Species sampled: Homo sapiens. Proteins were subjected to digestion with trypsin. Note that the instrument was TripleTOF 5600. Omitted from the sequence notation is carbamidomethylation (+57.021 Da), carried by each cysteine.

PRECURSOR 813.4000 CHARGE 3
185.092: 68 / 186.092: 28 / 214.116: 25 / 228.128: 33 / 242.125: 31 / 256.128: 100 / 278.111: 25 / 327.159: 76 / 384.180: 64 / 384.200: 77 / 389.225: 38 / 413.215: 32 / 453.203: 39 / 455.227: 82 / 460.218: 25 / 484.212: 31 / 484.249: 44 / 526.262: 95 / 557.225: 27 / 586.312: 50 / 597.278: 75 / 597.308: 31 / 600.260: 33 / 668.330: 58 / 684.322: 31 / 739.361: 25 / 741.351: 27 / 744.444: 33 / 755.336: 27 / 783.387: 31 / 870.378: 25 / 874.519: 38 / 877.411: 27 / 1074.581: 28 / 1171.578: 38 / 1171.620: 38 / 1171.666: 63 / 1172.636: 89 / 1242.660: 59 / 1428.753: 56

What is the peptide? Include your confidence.
(ac)-AAAAGAAAAAAAEGEAPAEMGALLLEK
Certainty: near certain, 99%

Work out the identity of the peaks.
ion	m/z
y8	874.519
y10	1074.581
y11	1171.620
y11(2+)	586.312
y12	1242.660
y14	1428.753
b2	185.092
b3	256.128
b5	384.180
b6	455.227
b7	526.262
b8	597.308
b9	668.330
b10	739.361
AAA internal	214.116

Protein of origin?
Histone-lysine N-methyltransferase EHMT2 (EHMT2, Q96KQ7), residues 2 to 28.

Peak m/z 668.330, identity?
At m/z 668.330 the ion is b9, which denotes the first 9 residues (AAAAGAAAA), charge 1+.

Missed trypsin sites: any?
No missed cleavages.